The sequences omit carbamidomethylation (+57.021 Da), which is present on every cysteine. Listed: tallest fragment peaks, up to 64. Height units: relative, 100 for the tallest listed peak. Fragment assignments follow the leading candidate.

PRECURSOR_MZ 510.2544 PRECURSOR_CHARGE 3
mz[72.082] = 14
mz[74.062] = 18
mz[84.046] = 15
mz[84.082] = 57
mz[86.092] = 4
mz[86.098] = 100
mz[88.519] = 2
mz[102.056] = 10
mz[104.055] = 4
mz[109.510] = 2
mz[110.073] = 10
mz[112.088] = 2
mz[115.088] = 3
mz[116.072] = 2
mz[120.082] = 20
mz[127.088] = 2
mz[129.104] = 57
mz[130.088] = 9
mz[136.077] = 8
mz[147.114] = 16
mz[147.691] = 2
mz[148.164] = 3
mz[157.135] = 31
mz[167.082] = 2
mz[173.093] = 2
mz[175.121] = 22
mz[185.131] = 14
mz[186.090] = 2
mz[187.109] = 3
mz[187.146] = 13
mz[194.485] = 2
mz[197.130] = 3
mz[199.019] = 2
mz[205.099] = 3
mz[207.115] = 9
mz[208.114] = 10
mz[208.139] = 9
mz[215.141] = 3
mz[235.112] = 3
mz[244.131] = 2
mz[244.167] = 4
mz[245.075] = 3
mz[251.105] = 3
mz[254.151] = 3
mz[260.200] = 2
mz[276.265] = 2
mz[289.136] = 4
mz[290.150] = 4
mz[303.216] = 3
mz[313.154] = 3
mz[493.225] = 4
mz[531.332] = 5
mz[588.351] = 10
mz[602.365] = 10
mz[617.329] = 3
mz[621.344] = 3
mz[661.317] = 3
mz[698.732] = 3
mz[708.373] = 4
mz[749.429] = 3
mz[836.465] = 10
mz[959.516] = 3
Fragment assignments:
  147.114 y1
  74.062 y1 2+
  260.200 y2
  187.146 y3 2+
  244.167 y4 2+
  617.329 y10 2+
  205.099 b3 2+
  129.104 y1-H2O
  130.088 y1-NH3
  84.046 imm. E-H2O
  84.082 imm. K-NH3
  86.098 imm. L/I
  102.056 imm. E
  120.082 imm. F
Possible peptides:
#1 KS(+79.97)LNN(+0.98)QEFNLLK | 30%
#2 KS(+79.97)LN(+0.98)NQEFNLLK | 30%
#3 KS(+79.97)LNNQEFN(+0.98)LLK | 15%
#4 KS(+79.97)LNNQ(+0.98)EFNLLK | 15%
Precursor neutral mass: 1527.741 Da

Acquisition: The sample was taken from Borreliella burgdorferi.